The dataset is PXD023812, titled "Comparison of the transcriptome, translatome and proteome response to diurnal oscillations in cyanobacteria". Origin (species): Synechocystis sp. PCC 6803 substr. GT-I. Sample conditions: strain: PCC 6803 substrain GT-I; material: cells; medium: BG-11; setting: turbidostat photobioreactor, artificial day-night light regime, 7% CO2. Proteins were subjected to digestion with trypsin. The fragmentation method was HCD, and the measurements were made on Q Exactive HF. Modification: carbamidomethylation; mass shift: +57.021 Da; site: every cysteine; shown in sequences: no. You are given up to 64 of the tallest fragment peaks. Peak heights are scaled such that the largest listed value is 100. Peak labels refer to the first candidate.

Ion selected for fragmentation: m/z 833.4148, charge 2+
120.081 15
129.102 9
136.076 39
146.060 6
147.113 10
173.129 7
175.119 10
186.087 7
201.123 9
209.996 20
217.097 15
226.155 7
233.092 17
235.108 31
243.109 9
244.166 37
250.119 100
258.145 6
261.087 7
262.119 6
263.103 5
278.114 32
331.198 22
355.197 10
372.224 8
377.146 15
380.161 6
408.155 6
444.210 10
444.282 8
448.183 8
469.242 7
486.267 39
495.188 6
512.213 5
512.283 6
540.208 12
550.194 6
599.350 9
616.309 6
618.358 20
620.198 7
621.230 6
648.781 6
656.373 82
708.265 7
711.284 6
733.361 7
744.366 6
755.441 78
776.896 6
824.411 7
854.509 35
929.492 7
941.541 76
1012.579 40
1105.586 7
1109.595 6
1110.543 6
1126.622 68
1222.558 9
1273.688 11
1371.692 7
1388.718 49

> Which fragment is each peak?
y1	147.113
y2	244.166
y3	372.224
y4	486.267
y5	599.350
y6	656.373
y7	755.441
y8	854.509
y9	941.541
y10	1012.579
y11	1126.622
y12	1273.688
y13	1388.718
b2	278.114
b4	540.208
y1-H2O	129.102
y2-H2O	226.155
y3-NH3	355.197
y4-NH3	469.242
y11-NH3	1109.595
y13-NH3	1371.692
b2-NH3	261.087
b6-NH3	708.265
a2	250.119
a4	512.213
parent-H2O²⁺	824.411
internal NA	186.087
internal N[Deamidated]F-CO	235.108
internal NQ	243.109
internal ASV	258.145
internal FN	262.119
internal N[Deamidated]F	263.103
internal N[Deamidated]FN	377.146
internal N[Deamidated]FNA	448.183
immonium F	120.081
immonium Y	136.076

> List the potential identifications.
NYN[Deamidated]FNASVVGINQPK
How sure: 99%

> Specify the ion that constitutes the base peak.
Peak m/z 250.119 -> a2: the first 2 residues (NY), charge 1+, minus CO.

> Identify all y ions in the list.
y1, y2, y3, y4, y5, y6, y7, y8, y9, y10, y11, y12 and y13.